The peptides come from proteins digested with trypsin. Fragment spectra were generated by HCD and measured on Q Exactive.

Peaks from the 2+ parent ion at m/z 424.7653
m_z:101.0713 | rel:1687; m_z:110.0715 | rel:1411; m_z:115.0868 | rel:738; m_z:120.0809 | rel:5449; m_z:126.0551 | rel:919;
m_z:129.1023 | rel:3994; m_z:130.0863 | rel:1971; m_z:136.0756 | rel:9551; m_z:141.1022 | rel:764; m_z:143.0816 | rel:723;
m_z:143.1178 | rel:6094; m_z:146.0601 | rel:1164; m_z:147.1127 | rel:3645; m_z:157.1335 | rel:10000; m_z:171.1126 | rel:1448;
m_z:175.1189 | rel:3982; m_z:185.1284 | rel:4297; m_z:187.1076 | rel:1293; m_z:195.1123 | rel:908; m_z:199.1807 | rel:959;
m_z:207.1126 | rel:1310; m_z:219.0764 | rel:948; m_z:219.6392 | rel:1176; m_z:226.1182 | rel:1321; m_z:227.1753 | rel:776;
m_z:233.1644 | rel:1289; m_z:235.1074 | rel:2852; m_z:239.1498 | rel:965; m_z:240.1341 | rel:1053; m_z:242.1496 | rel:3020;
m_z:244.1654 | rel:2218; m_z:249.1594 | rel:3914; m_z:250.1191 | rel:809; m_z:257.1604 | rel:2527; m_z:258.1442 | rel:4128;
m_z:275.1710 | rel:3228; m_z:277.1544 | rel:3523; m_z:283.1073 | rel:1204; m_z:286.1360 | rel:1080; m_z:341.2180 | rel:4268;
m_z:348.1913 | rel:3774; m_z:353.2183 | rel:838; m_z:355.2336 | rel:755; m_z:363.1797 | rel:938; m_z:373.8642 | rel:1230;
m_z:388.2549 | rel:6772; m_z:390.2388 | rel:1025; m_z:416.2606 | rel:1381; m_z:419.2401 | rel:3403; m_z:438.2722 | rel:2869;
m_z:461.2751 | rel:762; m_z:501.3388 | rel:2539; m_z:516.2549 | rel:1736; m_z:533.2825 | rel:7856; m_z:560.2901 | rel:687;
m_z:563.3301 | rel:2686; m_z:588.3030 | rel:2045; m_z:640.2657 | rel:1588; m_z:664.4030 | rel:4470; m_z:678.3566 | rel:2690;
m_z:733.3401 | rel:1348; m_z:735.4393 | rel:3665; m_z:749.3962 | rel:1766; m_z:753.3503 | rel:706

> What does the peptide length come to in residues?
7 amino acid residues.

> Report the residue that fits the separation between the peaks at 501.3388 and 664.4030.
Subtraction gives 163.0642, which matches the residue mass of tyrosine (Y) (163.0633).

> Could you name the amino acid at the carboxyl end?
Lysine, K.

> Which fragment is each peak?
mz,ion
157.1335,a2
136.0756,Y immonium
388.2549,y3
664.4030,y5
185.1284,b2
258.1442,y2-NH3
129.1023,y1-H2O
348.1913,b3
735.4393,y6
147.1127,y1
275.1710,y2
501.3388,y4
257.1604,y2-H2O
130.0863,y1-NH3
101.0713,Q immonium
390.2388,internal-YIL
461.2751,b4
355.2336,internal-ILQ

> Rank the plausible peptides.
LAYILQK (0.99)

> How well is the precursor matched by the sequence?
Expected m/z 424.7656; deviation -0.8 ppm.

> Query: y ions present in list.
y1, y2, y3, y4, y5 and y6.

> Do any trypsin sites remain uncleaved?
No missed sites.

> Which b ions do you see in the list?
b2, b3 and b4.